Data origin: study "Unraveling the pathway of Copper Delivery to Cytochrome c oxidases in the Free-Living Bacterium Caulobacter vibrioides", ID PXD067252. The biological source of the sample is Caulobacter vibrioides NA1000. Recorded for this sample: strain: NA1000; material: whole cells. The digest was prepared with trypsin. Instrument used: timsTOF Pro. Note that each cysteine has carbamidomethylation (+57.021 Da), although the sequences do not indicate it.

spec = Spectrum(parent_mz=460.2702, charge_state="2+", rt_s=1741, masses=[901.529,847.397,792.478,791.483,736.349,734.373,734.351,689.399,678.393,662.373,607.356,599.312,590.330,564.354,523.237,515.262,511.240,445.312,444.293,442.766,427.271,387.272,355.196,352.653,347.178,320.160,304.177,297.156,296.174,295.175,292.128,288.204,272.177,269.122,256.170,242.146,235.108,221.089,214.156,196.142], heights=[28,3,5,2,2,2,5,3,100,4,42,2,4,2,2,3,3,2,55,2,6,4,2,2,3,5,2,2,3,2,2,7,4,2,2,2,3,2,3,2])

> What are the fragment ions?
[(214.156, "a2"), (235.108, "internal AY"), (288.204, "y2"), (292.128, "internal AYG"), (295.175, "b3-18"), (304.177, "y5(2+)"), (320.160, "internal YGV"), (387.272, "y3"), (427.271, "y4-17"), (444.293, "y4"), (515.262, "b5-18"), (590.330, "y5-17"), (607.356, "y5"), (678.393, "y6"), (791.483, "y7")]

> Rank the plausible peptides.
QIAYGVIR (prob. 0.99)